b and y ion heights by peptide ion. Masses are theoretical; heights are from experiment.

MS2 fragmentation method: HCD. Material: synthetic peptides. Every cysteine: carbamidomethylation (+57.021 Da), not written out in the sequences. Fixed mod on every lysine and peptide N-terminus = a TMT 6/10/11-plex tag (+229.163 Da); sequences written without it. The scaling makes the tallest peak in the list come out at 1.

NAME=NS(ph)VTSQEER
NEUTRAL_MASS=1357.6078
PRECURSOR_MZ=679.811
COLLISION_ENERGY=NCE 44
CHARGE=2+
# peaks
175.119 | 1.00 y1
304.162 | 0.73 y2
344.213 | 0.41 b1
433.204 | 0.08 y3
648.295 | 0.14 y5
749.342 | 0.15 y6
848.411 | 0.09 y7
//

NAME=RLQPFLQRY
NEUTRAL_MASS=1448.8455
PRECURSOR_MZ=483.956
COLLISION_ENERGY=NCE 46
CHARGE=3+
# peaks
182.081 | 0.17 y1
193.639 | 0.62 b1++
250.181 | 0.07 b2++
314.211 | 0.74 b3++
338.182 | 0.15 y2
362.737 | 0.71 b4++
386.271 | 0.22 b1
436.271 | 0.81 b5++
466.241 | 0.25 y3
492.813 | 0.16 b6++
499.355 | 1.00 b2
556.843 | 0.15 b7++
579.325 | 0.57 y4
627.414 | 0.24 b3
724.467 | 0.07 b4
726.393 | 0.43 y5
823.446 | 0.43 y6
871.535 | 0.21 b5
//

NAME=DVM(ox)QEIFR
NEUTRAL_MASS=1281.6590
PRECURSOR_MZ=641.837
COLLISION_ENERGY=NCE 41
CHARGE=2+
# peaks
175.119 | 1.00 y1
322.187 | 0.11 y2
345.197 | 0.59 b1
435.271 | 0.20 y3
444.266 | 0.26 b2
564.314 | 0.05 y4
591.301 | 0.08 b3
692.373 | 0.09 y5
719.360 | 0.06 b4
848.402 | 0.06 b5
//

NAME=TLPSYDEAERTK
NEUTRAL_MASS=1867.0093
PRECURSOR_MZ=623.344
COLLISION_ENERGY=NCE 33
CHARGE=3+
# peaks
317.216 | 0.20 y3++
331.218 | 0.20 b1
376.276 | 0.12 y1
381.737 | 0.01 y4++
417.256 | 0.30 y5++
444.302 | 0.32 b2
477.323 | 0.19 y2
481.777 | 1.00 y6++
539.291 | 0.02 y7++
628.387 | 0.07 b4
633.424 | 0.01 y3
712.865 | 0.28 y10++
746.878 | 0.01 b11++
769.407 | 0.08 y11++
791.450 | 0.04 b5
906.477 | 0.21 b6
1035.520 | 0.05 b7
1235.599 | 0.02 b9
1424.722 | 0.01 y10
//

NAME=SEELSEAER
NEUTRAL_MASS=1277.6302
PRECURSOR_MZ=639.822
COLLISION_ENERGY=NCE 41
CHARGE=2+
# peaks
175.119 | 1.00 y1
304.162 | 0.06 y2
317.202 | 0.15 b1
375.199 | 0.38 y3
446.245 | 0.23 b2
504.241 | 0.06 y4
575.287 | 0.67 b3
591.273 | 0.11 y5
688.371 | 0.41 b4
704.357 | 0.23 y6
775.404 | 0.36 b5
833.400 | 0.18 y7
904.446 | 0.42 b6
962.443 | 0.11 y8
975.483 | 0.17 b7
//

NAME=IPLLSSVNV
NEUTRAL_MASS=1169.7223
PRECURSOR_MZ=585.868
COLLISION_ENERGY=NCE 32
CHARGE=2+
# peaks
118.086 | 0.05 y1
232.129 | 0.66 y2
331.198 | 0.05 y3
343.254 | 0.52 b1
440.307 | 0.02 b2
553.391 | 1.00 b3
666.475 | 0.60 b4
753.507 | 0.37 b5
840.539 | 0.76 b6
939.608 | 0.29 b7
1053.651 | 0.06 b8
//